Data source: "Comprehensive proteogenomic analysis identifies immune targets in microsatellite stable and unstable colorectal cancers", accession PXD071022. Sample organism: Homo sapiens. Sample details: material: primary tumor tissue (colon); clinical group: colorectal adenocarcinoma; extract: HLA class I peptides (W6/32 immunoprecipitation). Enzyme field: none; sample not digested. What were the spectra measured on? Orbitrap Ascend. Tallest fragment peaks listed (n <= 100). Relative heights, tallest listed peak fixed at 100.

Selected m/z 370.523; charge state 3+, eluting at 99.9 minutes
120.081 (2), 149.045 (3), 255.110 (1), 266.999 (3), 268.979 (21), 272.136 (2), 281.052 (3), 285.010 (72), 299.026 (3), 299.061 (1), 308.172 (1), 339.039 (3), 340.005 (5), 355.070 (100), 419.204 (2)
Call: DRFAGLHFF
Confidence: fairly confident
Mods: none
Chemical formula: C54H72N14O12
Matched intensity: 3%
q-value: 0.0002
Protein match: Hydroxyacyl-coenzyme A dehydrogenase, mitochondrial (HADH, Q16836)
Species: Homo sapiens
Precursor neutral mass: 1108.547 Da
Fragment annotation: 120.081 -> Imm-F | 255.110 -> b2-NH3 | 272.136 -> b2 | 419.204 -> b3